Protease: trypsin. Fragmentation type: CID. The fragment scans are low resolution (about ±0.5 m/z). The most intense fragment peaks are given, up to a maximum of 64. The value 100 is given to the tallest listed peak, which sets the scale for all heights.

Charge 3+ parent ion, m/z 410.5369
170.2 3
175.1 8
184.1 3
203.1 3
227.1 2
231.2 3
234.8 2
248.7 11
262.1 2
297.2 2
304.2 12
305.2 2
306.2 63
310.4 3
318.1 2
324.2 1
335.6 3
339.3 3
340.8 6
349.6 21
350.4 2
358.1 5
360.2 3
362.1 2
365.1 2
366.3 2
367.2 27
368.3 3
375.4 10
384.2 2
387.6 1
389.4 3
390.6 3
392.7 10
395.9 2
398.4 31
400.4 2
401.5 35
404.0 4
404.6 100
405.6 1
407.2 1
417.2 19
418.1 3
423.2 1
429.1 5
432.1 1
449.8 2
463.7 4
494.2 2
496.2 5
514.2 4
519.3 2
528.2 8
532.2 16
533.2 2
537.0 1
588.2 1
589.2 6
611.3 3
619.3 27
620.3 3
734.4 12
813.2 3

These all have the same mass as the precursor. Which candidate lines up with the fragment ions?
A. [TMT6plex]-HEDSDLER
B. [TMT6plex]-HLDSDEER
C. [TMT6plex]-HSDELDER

A; [TMT6plex]-HEDSDLER. For the b and y ions, the match counts are 19 for A, 9 for B and 9 for C.

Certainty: 99%
Fragment assignments:
175.1,y1
184.1,b1(2+)
248.7,b2(2+)
304.2,y2
306.2,b3(2+)
310.4,y5(2+)
339.3,a1
349.6,b4(2+)
367.2,b1
368.3,b1+i
398.4,b5-H2O(2+)
404.6,precursor-H2O(3+)
417.2,y3
418.1,y3+i
463.7,b6(2+)
496.2,b2
528.2,b7(2+)
532.2,y4
533.2,y4+i
611.3,b3
619.3,y5
620.3,y5+i
734.4,y6